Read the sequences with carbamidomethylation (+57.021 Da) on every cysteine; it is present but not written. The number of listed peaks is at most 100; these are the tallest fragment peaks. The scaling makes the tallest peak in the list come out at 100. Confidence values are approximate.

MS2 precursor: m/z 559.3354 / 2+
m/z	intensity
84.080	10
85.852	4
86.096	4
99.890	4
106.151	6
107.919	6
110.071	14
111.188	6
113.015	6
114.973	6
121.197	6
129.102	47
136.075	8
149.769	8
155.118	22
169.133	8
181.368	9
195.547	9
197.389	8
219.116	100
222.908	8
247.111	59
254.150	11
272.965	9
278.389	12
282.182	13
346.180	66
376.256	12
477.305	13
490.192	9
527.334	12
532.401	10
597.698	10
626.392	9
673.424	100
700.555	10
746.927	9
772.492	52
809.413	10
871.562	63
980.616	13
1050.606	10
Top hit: M[Oxidation]VVVPVTTKK, very high, 99%
Modified residues: oxidation on M1 | Chemical formula: C50H92N12O14S | Precursor error: -1.3 ppm | Explained intensity: 67% | Backbone bonds with an ion: 5 of 9 | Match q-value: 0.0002 | Precursor neutral mass: 1116.656 Da | Residues the ladder does not order: M1-V2, P5-V6, T8-K10
Fragment assignments:
ion	m/z
y3	376.256
y4	477.305
y6	673.424
y7	772.492
y8	871.562
b2	247.111
b3	346.180
y1-H2O	129.102
b3-CH4SO	282.182
a2	219.116
parent-CH4SO(2+)	527.334
imm K-NH3	84.080

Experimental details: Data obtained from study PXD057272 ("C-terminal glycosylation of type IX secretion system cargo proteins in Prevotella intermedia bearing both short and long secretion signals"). This sample is of Prevotella intermedia ATCC 25611 = DSM 20706 origin. Proteolysis was carried out with trypsin. Measured on Orbitrap Fusion Lumos.